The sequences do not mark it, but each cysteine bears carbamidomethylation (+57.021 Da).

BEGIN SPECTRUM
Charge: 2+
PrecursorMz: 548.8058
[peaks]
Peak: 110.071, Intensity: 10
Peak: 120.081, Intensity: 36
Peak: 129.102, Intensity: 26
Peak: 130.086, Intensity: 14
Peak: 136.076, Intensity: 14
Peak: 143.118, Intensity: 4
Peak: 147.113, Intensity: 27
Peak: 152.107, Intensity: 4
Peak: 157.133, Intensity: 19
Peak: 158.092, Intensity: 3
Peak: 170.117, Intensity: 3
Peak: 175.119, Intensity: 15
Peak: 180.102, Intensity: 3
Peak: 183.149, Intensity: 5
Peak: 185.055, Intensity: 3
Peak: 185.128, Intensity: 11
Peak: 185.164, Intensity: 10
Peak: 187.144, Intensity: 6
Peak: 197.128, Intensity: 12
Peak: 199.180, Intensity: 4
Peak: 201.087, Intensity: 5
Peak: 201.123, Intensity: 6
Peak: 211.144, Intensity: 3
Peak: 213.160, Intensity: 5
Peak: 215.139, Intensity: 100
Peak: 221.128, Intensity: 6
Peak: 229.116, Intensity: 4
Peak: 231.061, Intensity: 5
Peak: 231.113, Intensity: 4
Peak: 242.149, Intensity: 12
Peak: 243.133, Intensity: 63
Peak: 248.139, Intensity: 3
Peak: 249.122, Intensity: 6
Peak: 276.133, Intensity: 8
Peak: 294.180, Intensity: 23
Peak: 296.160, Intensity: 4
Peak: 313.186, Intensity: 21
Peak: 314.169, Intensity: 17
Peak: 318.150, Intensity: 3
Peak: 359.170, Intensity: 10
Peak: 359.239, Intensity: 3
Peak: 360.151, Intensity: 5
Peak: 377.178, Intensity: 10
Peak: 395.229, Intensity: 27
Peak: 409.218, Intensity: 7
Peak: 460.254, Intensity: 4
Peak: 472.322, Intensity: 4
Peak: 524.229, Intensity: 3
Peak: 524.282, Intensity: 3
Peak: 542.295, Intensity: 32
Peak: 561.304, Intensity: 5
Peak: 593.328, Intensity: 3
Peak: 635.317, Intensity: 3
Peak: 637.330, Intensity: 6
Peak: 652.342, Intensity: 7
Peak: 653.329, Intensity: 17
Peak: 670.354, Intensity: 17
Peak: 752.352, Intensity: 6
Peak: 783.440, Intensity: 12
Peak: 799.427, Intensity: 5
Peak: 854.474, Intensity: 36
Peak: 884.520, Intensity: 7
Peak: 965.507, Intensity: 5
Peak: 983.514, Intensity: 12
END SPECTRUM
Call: LEAIQFTFK
Conf.: very strong
Elemental formula: C53H81N11O14; Share of listed intensity explained: 74%; Cleavages seen: 8 of 8; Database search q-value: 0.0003; Neutral mass: 1095.597 Da; Residues the ladder does not order: none
Ion assignments: imm F 120.081, y1-H2O 129.102, y1-NH3 130.086, y1 147.113, internal AI-CO 157.133, internal AI 185.128, internal EA 201.087, a2 215.139, internal FT-CO 221.128, internal FT-H2O 231.113, internal IQ 242.149, b2 243.133, internal QF-CO 248.139, internal FT 249.122, internal QF 276.133, y2 294.180, b3-H2O 296.160, internal AIQ 313.186, b3 314.169, y3 395.229, internal AIQF 460.254, y4-H2O 524.282, y4 542.295, y5-H2O 652.342, y5-NH3 653.329, y5 670.354, y6 783.440, y7 854.474, y8-H2O 965.507, y8 983.514

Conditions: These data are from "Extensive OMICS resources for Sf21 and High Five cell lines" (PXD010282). Organisms in this study: Spodoptera frugiperda and Trichoplusia ni. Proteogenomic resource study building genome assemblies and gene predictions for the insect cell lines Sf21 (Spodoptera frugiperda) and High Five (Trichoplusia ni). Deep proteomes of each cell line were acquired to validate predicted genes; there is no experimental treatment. Experimental condition: strain: Sf21; material: cells; extract: tryptic peptides, high pH reversed-phase prefractionated; method: MaxQuant Andromeda peak list, HCD FTMS. Enzymatic digestion was performed using trypsin. Peaks come from MaxQuant's processed lists, in which most multiply charged fragments are given as 1+.